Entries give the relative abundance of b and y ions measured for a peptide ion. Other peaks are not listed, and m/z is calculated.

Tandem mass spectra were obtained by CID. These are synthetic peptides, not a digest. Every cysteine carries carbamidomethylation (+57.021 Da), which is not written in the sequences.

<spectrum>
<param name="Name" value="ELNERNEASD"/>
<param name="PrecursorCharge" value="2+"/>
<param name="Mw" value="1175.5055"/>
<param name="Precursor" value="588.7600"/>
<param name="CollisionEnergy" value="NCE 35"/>
<m_z>221.077 243.134 292.114 357.177 421.157 443.207 467.697 478.725 486.219 522.241 524.239 535.199 642.321 691.301 756.363 820.343 885.406 934.386 956.443</m_z>
<relInt>394 53 131 53 26 53 184 210 79 999 79 131 105 237 79 105 263 237 631</relInt>
<ion>"y2" "b2" "y3" "b3" "y4" "b7(2+)" "y8(2+)" "b8(2+)" "b4" "b9(2+)" "y9(2+)" "y5" "b5" "y6" "b6" "y7" "b7" "y8" "b8"</ion>
</spectrum>

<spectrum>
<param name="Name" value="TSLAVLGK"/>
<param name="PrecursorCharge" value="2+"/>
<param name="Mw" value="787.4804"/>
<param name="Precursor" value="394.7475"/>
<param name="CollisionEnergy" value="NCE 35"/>
<m_z>189.087 204.134 300.708 302.171 317.218 344.224 373.208 416.287 472.277 487.324 585.361 600.408 687.440</m_z>
<relInt>380 60 60 50 90 20 70 110 50 380 40 999 70</relInt>
<ion>"b2" "y2" "y6(2+)" "b3" "y3" "y7(2+)" "b4" "y4" "b5" "y5" "b6" "y6" "y7"</ion>
</spectrum>

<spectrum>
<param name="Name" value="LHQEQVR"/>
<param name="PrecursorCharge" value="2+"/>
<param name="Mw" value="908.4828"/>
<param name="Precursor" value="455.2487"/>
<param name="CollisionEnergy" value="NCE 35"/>
<m_z>175.119 251.150 274.187 379.209 398.707 402.246 508.251 531.289 636.310 659.347 735.378</m_z>
<relInt>30 619 10 90 649 60 30 150 10 999 40</relInt>
<ion>"y1" "b2" "y2" "b3" "y6(2+)" "y3" "b4" "y4" "b5" "y5" "b6"</ion>
</spectrum>

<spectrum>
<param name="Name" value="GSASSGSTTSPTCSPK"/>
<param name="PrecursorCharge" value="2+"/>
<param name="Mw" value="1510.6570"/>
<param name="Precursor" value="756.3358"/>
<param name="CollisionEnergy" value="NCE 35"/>
<m_z>244.166 303.130 331.198 390.162 447.183 491.228 534.215 592.276 605.274 635.263 648.790 684.309 689.329 727.825 736.311 776.361 823.343 877.408 978.456 1021.443 1065.488 1122.510 1181.474 1209.542 1268.506 1296.574</m_z>
<relInt>40 40 100 50 30 50 50 20 30 90 200 110 879 10 180 999 160 689 420 20 240 420 100 210 100 20</relInt>
<ion>"y2" "b4" "y3" "b5" "b6" "y4" "b7" "y5" "y12(2+)" "b8" "y13(2+)" "y14(2+)" "y6" "y15(2+)" "b9" "y7" "b10" "y8" "y9" "b12" "y10" "y11" "b13" "y12" "b14" "y13"</ion>
</spectrum>

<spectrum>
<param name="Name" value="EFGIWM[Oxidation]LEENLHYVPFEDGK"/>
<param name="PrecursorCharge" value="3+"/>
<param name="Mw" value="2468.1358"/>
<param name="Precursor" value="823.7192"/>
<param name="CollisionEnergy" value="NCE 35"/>
<m_z>334.140 447.224 448.204 546.261 595.272 602.803 633.303 659.825 692.325 724.346 758.350 780.339 788.868 791.393 845.410 889.416 893.423 918.927 954.457 1011.967 1022.465 1068.509 1091.516 1097.020</m_z>
<relInt>20 40 10 30 10 20 20 50 100 90 10 40 130 10 220 20 10 430 90 999 10 30 10 180</relInt>
<ion>"b3" "b4" "y4" "y9(2+)" "y5" "y10(2+)" "b5" "y11(2+)" "y6" "y12(2+)" "b12(2+)" "b6" "y13(2+)" "y7" "y14(2+)" "b14(2+)" "b7" "y15(2+)" "y8" "y16(2+)" "b8" "y17(2+)" "y9" "y18(2+)"</ion>
</spectrum>

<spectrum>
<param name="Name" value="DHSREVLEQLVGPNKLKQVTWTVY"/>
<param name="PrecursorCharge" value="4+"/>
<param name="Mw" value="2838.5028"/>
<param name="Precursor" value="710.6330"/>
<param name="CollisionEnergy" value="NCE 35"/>
<m_z>281.150 483.736 547.765 604.307 648.694 653.841 668.370 682.352 724.337 738.914 758.085 767.425 768.393 816.959 820.112 863.146 873.501 886.817 908.489 1306.675</m_z>
<relInt>143 143 571 999 143 999 143 999 428 285 285 285 428 999 856 143 143 143 428 143</relInt>
<ion>"y2" "b8(2+)" "b9(2+)" "b10(2+)" "b17(3+)" "b11(2+)" "y17(3+)" "b12(2+)" "b6" "y12(2+)" "b20(3+)" "y13(2+)" "y6" "y14(2+)" "b21(3+)" "y22(3+)" "y15(2+)" "b23(3+)" "b16(2+)" "b11"</ion>
</spectrum>

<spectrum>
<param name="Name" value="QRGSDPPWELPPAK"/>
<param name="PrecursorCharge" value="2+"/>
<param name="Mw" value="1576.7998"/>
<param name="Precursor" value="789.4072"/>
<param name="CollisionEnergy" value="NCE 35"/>
<m_z>315.203 412.255 525.340 527.241 544.247 632.309 716.354 725.378 1034.567 1053.475 1149.594 1166.559</m_z>
<relInt>10 90 40 250 749 10 20 40 999 40 40 80</relInt>
<ion>"y3" "y4" "y5" "b9(2+)" "b5" "b11(2+)" "b13(2+)" "y13(2+)" "y9" "b9" "y10" "b10"</ion>
</spectrum>

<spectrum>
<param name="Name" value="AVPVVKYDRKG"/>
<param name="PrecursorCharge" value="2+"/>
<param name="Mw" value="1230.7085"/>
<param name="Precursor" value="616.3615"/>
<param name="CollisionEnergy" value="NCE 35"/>
<m_z>360.235 367.234 433.248 466.302 475.262 531.309 578.846 638.326 766.421 865.489 872.488 1061.610</m_z>
<relInt>40 20 20 20 10 999 60 70 60 50 20 40</relInt>
<ion>"y3" "b4" "y7(2+)" "b5" "y4" "y9(2+)" "b10(2+)" "y5" "y6" "y7" "b8" "y9"</ion>
</spectrum>

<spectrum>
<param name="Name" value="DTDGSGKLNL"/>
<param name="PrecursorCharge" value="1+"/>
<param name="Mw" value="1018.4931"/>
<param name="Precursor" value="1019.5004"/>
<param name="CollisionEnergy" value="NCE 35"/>
<m_z>389.130 476.162 487.324 533.184 544.345 631.377 661.279 688.399 774.363 803.426 888.406 904.473</m_z>
<relInt>10 100 80 100 100 60 220 649 999 120 539 599</relInt>
<ion>"b4" "b5" "y4" "b6" "y5" "y6" "b7" "y7" "b8" "y8" "b9" "y9"</ion>
</spectrum>

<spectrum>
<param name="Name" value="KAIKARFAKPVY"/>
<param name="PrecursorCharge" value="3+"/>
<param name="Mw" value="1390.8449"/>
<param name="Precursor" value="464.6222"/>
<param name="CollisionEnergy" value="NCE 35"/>
<m_z>157.115 182.081 200.139 281.150 313.223 334.732 362.705 378.202 408.266 440.756 441.318 443.785 476.274 506.297 507.832 512.355 540.322 556.359 577.334 596.864 605.893 632.382 668.457 724.403 815.525 886.562</m_z>
<relInt>20 111 30 20 20 20 20 121 232 20 121 252 81 111 141 20 192 71 91 999 545 999 30 30 50 91</relInt>
<ion>"b3(2+)" "y1" "b2" "y2" "b3" "b6(2+)" "y6(2+)" "y3" "b7(2+)" "y7(2+)" "b4" "b8(2+)" "y8(2+)" "y4" "b9(2+)" "b5" "y9(2+)" "b10(2+)" "y5" "y10(2+)" "b11(2+)" "y11(2+)" "b6" "y6" "b7" "b8"</ion>
</spectrum>

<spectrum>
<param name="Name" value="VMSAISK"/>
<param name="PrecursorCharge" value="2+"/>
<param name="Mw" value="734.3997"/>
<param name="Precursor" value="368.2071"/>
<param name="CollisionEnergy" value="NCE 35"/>
<m_z>231.116 234.145 318.148 347.229 418.266 505.298 636.339</m_z>
<relInt>280 10 20 10 20 999 130</relInt>
<ion>"b2" "y2" "b3" "y3" "y4" "y5" "y6"</ion>
</spectrum>